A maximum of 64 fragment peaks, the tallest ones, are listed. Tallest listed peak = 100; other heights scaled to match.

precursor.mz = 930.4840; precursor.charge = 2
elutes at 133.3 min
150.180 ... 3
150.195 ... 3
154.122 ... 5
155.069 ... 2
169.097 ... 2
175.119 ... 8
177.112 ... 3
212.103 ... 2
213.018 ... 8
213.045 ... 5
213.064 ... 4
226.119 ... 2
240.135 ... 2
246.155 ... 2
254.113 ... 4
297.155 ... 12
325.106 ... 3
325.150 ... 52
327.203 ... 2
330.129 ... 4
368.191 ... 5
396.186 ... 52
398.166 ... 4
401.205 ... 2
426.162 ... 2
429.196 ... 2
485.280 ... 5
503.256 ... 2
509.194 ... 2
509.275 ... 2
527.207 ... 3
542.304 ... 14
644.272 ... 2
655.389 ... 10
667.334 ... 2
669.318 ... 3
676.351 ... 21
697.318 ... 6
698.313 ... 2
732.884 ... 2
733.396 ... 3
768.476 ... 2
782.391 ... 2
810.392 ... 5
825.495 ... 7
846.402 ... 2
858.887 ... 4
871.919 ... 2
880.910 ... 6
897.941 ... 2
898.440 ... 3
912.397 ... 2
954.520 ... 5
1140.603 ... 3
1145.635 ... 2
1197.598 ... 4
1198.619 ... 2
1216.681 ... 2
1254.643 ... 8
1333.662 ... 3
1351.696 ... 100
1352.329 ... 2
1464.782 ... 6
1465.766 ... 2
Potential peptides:
- (-17.03)-QAAAALPGGGEEGILGPAAAR: 0.99
Molecular formula: C80H130N24O27 | Calculated mass: 1858.9537 Da | Precursor error: -0.1 ppm | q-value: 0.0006 | From protein: phytol kinase (CHLRE_16g671050v5, A0A2K3CUH6) | Stretches of unproven order: Q1-A3, G10-E12, P17-A19
Fragment assignments:
150.180 ... 3 (unknown)
150.195 ... 3 (unknown)
154.122 ... 5 (unknown)
155.069 ... 2 (unknown)
169.097 ... 2 (PA internal)
175.119 ... 8 (y1)
177.112 ... 3 (unknown)
212.103 ... 2 (PGG internal)
213.018 ... 8 (unknown)
213.045 ... 5 (unknown)
213.064 ... 4 (unknown)
226.119 ... 2 (a3)
240.135 ... 2 (PAA internal)
246.155 ... 2 (y2)
254.113 ... 4 (b3)
297.155 ... 12 (a4)
325.106 ... 3 (unknown)
325.150 ... 52 (b4)
327.203 ... 2 (AAAL internal)
330.129 ... 4 (unknown)
368.191 ... 5 (a5)
396.186 ... 52 (b5)
398.166 ... 4 (PGGGE internal)
401.205 ... 2 (unknown)
426.162 ... 2 (unknown)
429.196 ... 2 (EEGI internal)
485.280 ... 5 (y5)
503.256 ... 2 (unknown)
509.194 ... 2 (unknown)
509.275 ... 2 (b6)
527.207 ... 3 (PGGGEE internal)
542.304 ... 14 (y6)
644.272 ... 2 (unknown)
655.389 ... 10 (y7)
667.334 ... 2 (unknown)
669.318 ... 3 (unknown)
676.351 ... 21 (y15 2+)
697.318 ... 6 (unknown)
698.313 ... 2 (unknown)
732.884 ... 2 (y16 2+)
733.396 ... 3 (unknown)
768.476 ... 2 (y8)
782.391 ... 2 (unknown)
810.392 ... 5 (unknown)
825.495 ... 7 (y9)
846.402 ... 2 (unknown)
858.887 ... 4 (unknown)
871.919 ... 2 (unknown)
880.910 ... 6 (unknown)
897.941 ... 2 (unknown)
898.440 ... 3 (unknown)
912.397 ... 2 (unknown)
954.520 ... 5 (unknown)
1140.603 ... 3 (y12)
1145.635 ... 2 (unknown)
1197.598 ... 4 (unknown)
1198.619 ... 2 (unknown)
1216.681 ... 2 (unknown)
1254.643 ... 8 (y14)
1333.662 ... 3 (unknown)
1351.696 ... 100 (y15)
1352.329 ... 2 (unknown)
1464.782 ... 6 (y16)
1465.766 ... 2 (unknown)

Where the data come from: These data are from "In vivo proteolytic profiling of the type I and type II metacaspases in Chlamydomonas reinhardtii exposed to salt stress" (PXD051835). The biological source of the sample is Chlamydomonas reinhardtii. Peptides were generated by digestion with trypsin. Fragment spectra were generated by HCD and measured on Q Exactive HF.